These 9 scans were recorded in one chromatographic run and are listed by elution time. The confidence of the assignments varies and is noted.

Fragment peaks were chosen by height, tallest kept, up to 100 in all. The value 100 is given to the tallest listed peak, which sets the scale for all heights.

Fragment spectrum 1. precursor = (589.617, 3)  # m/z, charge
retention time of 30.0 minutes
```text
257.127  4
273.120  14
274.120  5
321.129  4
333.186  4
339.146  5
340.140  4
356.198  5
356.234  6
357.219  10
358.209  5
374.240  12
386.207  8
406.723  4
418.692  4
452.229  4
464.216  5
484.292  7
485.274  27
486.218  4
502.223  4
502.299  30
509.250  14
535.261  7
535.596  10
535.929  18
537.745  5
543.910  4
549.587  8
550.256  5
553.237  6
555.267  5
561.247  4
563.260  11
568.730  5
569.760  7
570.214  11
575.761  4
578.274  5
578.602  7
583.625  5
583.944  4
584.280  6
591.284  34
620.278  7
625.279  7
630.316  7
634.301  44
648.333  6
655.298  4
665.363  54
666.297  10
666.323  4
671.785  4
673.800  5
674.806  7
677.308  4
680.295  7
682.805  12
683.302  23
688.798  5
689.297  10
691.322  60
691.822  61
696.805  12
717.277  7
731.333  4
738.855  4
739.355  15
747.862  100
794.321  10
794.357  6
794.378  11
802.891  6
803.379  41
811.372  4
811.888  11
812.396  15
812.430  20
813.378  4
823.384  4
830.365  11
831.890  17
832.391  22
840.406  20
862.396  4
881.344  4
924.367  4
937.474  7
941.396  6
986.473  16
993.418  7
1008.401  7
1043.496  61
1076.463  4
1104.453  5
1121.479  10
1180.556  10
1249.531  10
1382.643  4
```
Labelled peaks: y(3) +QVK = 374.240, y(4) +Q = 502.299, y(5) +Y = 665.363, y(5)^2+ = 333.186, y(6) +F = 812.430, y(6)^2+ = 406.723, y(7) +C[+71.0371] = 986.473, y(8) +G = 1043.496, y(9) +H = 1180.556, y(10)^2+ +S = 634.301, y(11)^2+ +N = 691.322, y(12)^2+ +L = 747.862, y(13)^2+ +Q = 811.888, y(14)^2+ +G = 840.406, b(3) +SGQ = 273.120, b(4) +L = 386.207, y(3)-17 = 357.219, y(4)-18 = 484.292, y(4)-17 = 485.274, y(5)-17 = 648.333, y(11)-17^2+ = 682.805, y(12)-18^2+ = 738.855, y(12)-17^2+ = 739.355, y(13)-18^2+ = 802.891, y(13)-17^2+ = 803.379, y(14)-17^2+ = 831.890, b(12)-17^2+ = 688.798, a(4) = 358.209, precursor-17^3+ = 583.944, internal QQ = 257.127, internal LNSH = 452.229, precursor-17^3+ M+1 = 584.280, y(11)^2+ M+1 = 691.822, y(13)^2+ M+1 = 812.396, y(14)-17^2+ M+1 = 832.391
Peptide: SGQLNSHGC[+71.0371]FYQQVK (99%)

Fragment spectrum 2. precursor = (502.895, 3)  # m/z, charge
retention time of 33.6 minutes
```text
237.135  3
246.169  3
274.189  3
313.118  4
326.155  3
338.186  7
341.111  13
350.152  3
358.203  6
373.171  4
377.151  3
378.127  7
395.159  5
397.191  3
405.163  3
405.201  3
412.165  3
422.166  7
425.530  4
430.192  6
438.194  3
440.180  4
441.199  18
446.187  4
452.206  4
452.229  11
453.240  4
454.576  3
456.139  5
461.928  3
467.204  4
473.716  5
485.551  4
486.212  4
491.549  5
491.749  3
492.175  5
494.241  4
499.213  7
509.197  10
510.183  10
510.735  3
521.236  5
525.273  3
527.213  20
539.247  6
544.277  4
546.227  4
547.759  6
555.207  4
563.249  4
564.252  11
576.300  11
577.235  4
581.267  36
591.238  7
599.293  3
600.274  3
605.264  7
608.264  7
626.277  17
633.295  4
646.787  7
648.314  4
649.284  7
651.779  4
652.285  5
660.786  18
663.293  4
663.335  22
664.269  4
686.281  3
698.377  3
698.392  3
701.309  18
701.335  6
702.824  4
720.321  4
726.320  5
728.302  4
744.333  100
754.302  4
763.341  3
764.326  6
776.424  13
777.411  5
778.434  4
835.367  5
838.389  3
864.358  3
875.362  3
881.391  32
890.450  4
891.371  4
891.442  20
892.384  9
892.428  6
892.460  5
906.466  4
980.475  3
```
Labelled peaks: y(2) +YR = 338.186, y(3) +N = 452.229, y(4) +E = 581.267, y(5) +Y = 744.333, y(6) +H = 881.391, y(6)^2+ = 441.199, y(7) +V = 980.475, y(8)^2+ +N = 547.759, y(10)^2+ +TN[-17.0265] = 646.787, b(5) = 527.213, b(6) +V = 626.277, b(7) +H = 763.341, y(4)-18 = 563.249, y(4)-17 = 564.252, y(5)-18 = 726.320, y(6)-17 = 864.358, y(8)-17^2+ = 539.247, b(4)-18 = 395.159, b(5)-18 = 509.197, b(5)-17 = 510.183, b(6)-18 = 608.264, b(7)-18^2+ = 373.171, internal VH = 237.135, internal TN[-17.0265]N = 313.118
Peptide: DVTN[-17.0265]NVHYENYR (50%); else DVTNN[-17.0265]VHYENYR (25%); else another sequence or form (25%)

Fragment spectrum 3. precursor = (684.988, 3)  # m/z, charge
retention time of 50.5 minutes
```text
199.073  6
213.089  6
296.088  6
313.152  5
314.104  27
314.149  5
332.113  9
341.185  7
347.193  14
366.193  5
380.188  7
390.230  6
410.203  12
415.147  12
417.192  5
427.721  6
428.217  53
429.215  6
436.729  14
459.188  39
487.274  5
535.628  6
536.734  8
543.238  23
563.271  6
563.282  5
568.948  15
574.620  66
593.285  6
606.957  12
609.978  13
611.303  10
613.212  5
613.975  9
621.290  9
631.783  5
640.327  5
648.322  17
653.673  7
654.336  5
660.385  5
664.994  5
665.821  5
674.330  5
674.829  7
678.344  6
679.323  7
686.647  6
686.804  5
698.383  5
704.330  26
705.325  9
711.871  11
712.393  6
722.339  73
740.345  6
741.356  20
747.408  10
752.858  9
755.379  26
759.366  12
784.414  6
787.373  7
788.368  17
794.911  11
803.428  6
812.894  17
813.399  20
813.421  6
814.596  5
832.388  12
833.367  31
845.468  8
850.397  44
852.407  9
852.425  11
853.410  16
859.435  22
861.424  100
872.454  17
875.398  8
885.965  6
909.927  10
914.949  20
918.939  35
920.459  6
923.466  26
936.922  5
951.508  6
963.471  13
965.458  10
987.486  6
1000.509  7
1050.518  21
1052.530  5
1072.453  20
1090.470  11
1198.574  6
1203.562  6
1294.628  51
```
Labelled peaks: y(3) +EAK = 347.193, y(5) +TY = 611.303, y(6) +E[-18.0106] = 722.339, y(7) +Q = 850.397, y(8) +L = 963.471, y(9) +S = 1050.518, y(11) +PF = 1294.628, y(12)^2+ +K = 711.871, y(13)^2+ +S = 755.379, y(14)^2+ +D = 812.894, y(15)^2+ +P = 861.424, y(15)^3+ = 574.620, y(16)^2+ +D = 918.939, b(3) +DTD = 332.113, b(10) = 1090.470, b(11) +L = 1203.562, y(5)-18 = 593.285, y(6)-18 = 704.330, y(7)-18 = 832.388, y(7)-17 = 833.367, y(7)-17^2+ = 417.192, y(15)-18^2+ = 852.425, y(16)-18^2+ = 909.927, b(2)-18 = 199.073, b(3)-18 = 314.104, b(6)-18 = 613.212, b(10)-18 = 1072.453, b(10)-18^2+ = 536.734, precursor-17^3+ = 679.323, internal DP = 213.089, internal DPDS = 415.147, internal PDSK = 428.217, y(14)^2+ M+1 = 813.399
Peptide: DTDPDSKPFSLQE[-18.0106]TYEAK (65%); else DTDPDSKPFSLQET[-18.0106]YEAK (25%)

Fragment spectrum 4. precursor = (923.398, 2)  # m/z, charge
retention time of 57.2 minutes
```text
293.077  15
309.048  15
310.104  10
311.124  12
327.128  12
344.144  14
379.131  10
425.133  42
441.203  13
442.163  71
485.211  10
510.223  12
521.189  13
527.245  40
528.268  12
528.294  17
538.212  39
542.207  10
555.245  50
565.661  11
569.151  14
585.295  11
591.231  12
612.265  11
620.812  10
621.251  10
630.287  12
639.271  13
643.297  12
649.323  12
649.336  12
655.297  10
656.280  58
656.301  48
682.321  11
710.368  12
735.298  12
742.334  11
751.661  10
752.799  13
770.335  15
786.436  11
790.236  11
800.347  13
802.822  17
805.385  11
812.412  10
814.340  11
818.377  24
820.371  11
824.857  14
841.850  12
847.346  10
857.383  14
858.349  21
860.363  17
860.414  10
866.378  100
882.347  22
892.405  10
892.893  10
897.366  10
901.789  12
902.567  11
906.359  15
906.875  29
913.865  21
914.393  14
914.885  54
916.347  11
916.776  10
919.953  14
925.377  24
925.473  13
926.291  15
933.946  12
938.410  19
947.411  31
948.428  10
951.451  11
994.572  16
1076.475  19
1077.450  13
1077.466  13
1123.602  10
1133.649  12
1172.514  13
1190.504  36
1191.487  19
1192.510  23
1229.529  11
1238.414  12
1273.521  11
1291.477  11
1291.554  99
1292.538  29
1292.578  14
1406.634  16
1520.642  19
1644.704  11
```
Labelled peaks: b(3) +NPD = 327.128, b(4) +D = 442.163, b(5) +I = 555.245, b(6) +T = 656.280, b(7) +N = 770.335, b(10) +EEY = 1191.487, y(6)-17 = 800.347, y(10)-17 = 1273.521, b(3)-17 = 310.104, b(4)-17 = 425.133, b(5)-17 = 538.212, b(6)-17 = 639.271, b(8)-17 = 882.347, a(5) = 527.245, precursor-18^2+ = 913.865, precursor-17^2+ = 914.393, internal PDDI = 441.203
Peptide: NPDDITNEEYGEFC[+71.0371]K via the M+1 peak (30%); else another sequence or form (70%)

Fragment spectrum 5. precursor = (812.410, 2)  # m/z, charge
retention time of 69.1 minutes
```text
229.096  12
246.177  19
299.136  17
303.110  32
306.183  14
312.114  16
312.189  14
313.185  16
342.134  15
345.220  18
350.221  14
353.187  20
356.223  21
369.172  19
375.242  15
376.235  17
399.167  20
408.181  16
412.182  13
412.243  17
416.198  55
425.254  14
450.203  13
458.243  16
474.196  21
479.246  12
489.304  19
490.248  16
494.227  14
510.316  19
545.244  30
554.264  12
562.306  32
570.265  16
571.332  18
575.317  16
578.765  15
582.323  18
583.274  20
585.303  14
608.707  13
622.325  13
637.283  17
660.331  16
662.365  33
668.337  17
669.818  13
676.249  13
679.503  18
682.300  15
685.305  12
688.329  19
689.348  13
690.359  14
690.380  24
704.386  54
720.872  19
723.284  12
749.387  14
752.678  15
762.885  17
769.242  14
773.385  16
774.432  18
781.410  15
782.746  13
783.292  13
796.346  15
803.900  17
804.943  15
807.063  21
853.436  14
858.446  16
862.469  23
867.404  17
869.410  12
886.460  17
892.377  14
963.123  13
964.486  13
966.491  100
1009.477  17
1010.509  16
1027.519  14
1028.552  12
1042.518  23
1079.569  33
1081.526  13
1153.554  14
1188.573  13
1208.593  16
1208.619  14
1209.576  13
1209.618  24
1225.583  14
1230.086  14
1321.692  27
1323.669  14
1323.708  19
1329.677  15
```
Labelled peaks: y(4) = 489.304, y(6) +NT = 704.386, y(8) +N[+0.9840]F = 966.491, y(9) +I = 1079.569, y(10) +E = 1208.619, y(11) +L = 1321.692, b(2) +C[+71.0371]Q = 303.110, b(3) +L = 416.198, b(4) +E = 545.244, b(3)-17 = 399.167, precursor-17^2+ = 803.900
Peptide: C[+71.0371]QLEIN[+0.9840]FNTLQTK (80%); else C[+71.0371]QLEINFN[+0.9840]TLQTK (10%)

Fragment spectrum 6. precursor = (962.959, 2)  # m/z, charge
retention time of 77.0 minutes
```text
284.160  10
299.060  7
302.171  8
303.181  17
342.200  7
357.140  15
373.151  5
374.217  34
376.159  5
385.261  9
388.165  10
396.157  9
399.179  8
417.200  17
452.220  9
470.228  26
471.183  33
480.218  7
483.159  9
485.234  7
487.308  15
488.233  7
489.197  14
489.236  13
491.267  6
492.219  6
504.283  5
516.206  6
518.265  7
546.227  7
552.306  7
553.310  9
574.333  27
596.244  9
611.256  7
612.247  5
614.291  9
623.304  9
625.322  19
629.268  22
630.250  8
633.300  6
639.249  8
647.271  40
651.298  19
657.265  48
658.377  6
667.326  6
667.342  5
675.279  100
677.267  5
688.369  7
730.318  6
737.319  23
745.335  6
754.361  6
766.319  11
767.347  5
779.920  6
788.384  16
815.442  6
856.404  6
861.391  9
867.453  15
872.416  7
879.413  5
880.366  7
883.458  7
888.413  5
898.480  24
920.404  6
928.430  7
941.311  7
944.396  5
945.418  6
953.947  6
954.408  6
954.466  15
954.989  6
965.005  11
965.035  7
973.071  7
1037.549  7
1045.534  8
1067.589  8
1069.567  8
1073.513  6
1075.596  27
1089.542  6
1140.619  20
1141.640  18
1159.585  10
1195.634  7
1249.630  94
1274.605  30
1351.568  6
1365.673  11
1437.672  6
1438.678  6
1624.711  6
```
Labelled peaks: y(2) +QR = 303.181, y(3) +A = 374.217, y(4) +L = 487.308, y(5) +S = 574.333, y(8) +D[-18.0106]NI = 898.480, y(9) +F = 1045.534, y(10) +N = 1159.585, y(11) +D = 1274.605, y(12) +Y = 1437.672, b(3) +TSI = 302.171, b(4) +D = 417.200, b(5) +A = 488.233, b(6) +Y = 651.298, b(7) +D = 766.319, b(8) +N = 880.366, b(12) = 1351.568, b(3)-18 = 284.160, b(5)-18 = 470.228, b(6)-18 = 633.300, a(6) = 623.304, precursor-18^2+ = 953.947, y(12) M+1 = 1438.678
Peptide: TSIDAYDNFD[-18.0106]NISLAQR (85%); else another sequence or form (15%)

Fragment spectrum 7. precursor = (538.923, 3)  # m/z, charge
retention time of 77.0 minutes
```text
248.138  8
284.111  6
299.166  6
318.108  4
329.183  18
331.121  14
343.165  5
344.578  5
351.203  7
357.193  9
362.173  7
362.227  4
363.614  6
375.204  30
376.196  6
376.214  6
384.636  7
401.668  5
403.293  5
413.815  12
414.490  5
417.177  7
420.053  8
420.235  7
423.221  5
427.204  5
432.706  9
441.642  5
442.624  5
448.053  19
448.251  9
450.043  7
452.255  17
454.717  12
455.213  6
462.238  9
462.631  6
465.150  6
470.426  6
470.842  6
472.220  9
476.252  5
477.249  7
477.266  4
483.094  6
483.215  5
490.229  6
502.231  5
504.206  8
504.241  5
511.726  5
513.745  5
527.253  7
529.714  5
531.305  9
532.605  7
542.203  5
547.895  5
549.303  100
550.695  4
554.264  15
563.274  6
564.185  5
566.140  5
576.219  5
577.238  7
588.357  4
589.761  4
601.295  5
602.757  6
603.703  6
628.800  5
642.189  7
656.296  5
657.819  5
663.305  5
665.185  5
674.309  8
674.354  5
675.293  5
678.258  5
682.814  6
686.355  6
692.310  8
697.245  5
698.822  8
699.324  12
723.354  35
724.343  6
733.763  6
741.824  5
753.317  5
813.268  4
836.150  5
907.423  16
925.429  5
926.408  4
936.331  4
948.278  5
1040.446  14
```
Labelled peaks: y(3) +GFK = 351.203, y(4) +T = 452.255, y(5) +P = 549.303, y(6) +C[+71.0371] = 723.354, y(6)^2+ = 362.173, y(7) +W[+15.9949] = 925.429, y(8) +D = 1040.446, y(11)^3+ +QFV = 472.220, b(3) +SIQ = 329.183, b(4) +F = 476.252, y(7)-18 = 907.423, y(8)-18^2+ = 511.726, y(11)-18^2+ = 698.822, y(11)-17^2+ = 699.324, internal QFV = 375.204, internal VDW[+15.9949] = 417.177, internal QFVD = 490.229
Peptide: SIQFVDW[+15.9949]C[+71.0371]PTGFK (75%); else another sequence or form (25%)

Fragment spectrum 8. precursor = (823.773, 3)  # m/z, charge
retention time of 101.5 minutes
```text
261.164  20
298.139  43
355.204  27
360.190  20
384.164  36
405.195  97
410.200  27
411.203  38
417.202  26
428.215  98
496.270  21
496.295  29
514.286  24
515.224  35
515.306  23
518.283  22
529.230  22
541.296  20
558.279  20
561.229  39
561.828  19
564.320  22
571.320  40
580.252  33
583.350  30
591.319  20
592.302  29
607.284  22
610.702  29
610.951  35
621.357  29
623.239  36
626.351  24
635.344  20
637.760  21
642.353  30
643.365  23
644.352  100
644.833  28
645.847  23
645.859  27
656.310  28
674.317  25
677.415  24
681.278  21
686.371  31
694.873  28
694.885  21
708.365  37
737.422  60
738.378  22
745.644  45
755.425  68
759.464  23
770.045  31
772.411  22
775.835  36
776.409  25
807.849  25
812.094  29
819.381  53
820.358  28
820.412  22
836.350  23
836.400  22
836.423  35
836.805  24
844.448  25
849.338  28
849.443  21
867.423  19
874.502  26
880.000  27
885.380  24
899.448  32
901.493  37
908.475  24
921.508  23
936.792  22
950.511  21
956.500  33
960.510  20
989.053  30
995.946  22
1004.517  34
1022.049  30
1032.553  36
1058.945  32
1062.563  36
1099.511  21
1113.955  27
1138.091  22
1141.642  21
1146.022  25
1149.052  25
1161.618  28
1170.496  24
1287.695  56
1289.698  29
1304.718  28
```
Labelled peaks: y(3) +KEE = 405.195, y(4) +L = 518.283, y(5) +W[+3.9949] = 708.365, y(6) +Q = 836.423, y(8) +LL = 1062.563, y(10) +PQ = 1287.695, y(10)^2+ = 644.352, y(11)^2+ +T = 694.873, y(12)^2+ +Y = 776.409, y(14)^2+ +TY = 908.475, b(5) = 428.215, b(6) +I = 541.296, b(8) +IT = 755.425, b(20)^2+ = 1161.618, y(6)-17 = 819.381, y(10)-18^2+ = 635.344, y(11)-17^2+ = 686.371, y(14)-18^2+ = 899.448, y(15)-17^2+ = 956.500, b(5)-18 = 410.200, b(8)-18 = 737.422, internal TYYT = 529.230
Peptide: AGADIIITYYTPQLLQW[+3.9949]LKEE (90%)

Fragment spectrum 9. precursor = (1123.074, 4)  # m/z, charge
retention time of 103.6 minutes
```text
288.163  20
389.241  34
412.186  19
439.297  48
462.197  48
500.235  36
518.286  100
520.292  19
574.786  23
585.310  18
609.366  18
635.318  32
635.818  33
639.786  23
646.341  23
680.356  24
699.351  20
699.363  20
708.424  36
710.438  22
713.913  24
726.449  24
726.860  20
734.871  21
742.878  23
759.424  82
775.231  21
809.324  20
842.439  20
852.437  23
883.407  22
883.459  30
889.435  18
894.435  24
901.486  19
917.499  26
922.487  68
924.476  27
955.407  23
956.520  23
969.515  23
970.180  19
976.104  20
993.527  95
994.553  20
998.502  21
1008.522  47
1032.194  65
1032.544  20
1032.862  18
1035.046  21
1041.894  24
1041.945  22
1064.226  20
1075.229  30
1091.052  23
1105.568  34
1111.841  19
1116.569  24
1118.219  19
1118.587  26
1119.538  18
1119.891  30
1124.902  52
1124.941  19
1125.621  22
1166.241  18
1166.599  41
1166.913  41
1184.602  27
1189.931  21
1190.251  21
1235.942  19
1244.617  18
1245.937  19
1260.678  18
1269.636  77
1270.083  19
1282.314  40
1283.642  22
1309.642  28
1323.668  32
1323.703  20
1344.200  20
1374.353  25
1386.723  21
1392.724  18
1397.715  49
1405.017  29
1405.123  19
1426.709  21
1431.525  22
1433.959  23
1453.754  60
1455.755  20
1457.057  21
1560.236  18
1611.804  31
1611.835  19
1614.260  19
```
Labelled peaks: none made
Peptide: unknown

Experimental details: The origin of the sample is Homo sapiens. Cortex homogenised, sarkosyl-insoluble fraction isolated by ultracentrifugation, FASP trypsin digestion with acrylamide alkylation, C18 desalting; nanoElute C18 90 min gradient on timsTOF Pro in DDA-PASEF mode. Experimental condition: material: cerebral cortex; clinical group: Alzheimer disease; extract: sarkosyl-insoluble fraction. The digestion used trypsin. The experiment used timsTOF Pro as its mass spectrometer.